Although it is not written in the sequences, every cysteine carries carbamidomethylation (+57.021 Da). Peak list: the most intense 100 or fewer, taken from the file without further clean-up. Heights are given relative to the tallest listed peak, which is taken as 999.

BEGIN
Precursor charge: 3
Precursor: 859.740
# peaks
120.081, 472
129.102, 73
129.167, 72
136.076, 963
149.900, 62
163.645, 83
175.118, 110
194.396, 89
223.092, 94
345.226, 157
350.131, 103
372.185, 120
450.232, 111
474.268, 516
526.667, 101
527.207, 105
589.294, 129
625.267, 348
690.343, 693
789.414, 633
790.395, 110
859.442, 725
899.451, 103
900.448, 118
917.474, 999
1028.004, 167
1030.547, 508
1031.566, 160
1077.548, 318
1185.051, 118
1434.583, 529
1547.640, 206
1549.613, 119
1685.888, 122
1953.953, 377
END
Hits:
1. [-17.0265]-QTFYTGNVCHDQLIQVTDEGIR (very high)
Molecular formula: C111H169N31O38S; Bonds covered: 11 of 21; Protein match: DNA damage-binding protein 1 (LOC113492460, A0A7E5VBV3); Protein positions: 457-478; Species: Trichoplusia ni
Identified fragments: 175.118 = y1, 345.226 = y3, 474.268 = y4, 589.294 = y5, 690.343 = y6, 789.414 = y7, 917.474 = y8, 1030.547 = y9, 1953.953 = y17, 1028.004 = y18++, 1434.583 = b12, 1547.640 = b13, 899.451 = y8-H2O, 900.448 = y8-NH3, 450.232 = y8-H2O++, 120.081 = immonium F, 136.076 = immonium Y

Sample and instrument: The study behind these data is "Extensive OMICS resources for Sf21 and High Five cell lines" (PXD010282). Organisms in this study: Spodoptera frugiperda and Trichoplusia ni. Experimental condition: strain: High Five; material: cells; extract: tryptic peptides, high pH reversed-phase prefractionated; method: MaxQuant Andromeda peak list, HCD FTMS. Enzymatic digestion was performed using trypsin. The software merged each recognised isotope cluster into one peak at charge 1.